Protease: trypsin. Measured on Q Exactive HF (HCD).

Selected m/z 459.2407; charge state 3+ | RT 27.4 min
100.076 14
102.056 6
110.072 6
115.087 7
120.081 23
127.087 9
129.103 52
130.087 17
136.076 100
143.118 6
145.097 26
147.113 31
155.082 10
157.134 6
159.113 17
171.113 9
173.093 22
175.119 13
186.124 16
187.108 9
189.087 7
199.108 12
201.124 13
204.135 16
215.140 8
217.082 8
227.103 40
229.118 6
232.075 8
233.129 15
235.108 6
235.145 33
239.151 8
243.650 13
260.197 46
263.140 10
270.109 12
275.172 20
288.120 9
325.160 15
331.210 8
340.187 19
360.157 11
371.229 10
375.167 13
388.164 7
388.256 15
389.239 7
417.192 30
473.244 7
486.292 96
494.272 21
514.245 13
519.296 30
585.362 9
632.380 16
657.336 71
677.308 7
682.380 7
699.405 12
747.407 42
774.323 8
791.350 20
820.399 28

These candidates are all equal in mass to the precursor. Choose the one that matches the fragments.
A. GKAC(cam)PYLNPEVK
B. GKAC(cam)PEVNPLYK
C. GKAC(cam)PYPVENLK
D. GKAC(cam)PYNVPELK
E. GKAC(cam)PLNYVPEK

GKAC(cam)PYNVPELK, listed as D. b and y ions with a match: 6 for A, 4 for B, 7 for C, 12 for D and 5 for E.

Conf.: very strong
Ion assignments:
- 102.06: E immonium
- 129.10: y1-H2O+
- 130.09: y1-NH3+
- 136.08: Y immonium
- 147.11: y1+
- 186.12: b2+
- 239.15: b3-H2O+
- 243.65: y4++
- 260.20: y2+
- 340.19: int. PEL
- 371.23: y3-H2O+
- 375.17: int. PYN
- 389.24: y3+
- 417.19: b4+
- 486.29: y4+
- 514.25: b5+
- 585.36: y5+
- 677.31: b6+
- 682.38: y6-NH3+
- 699.41: y6+
- 774.32: b7-NH3+
- 791.35: b7+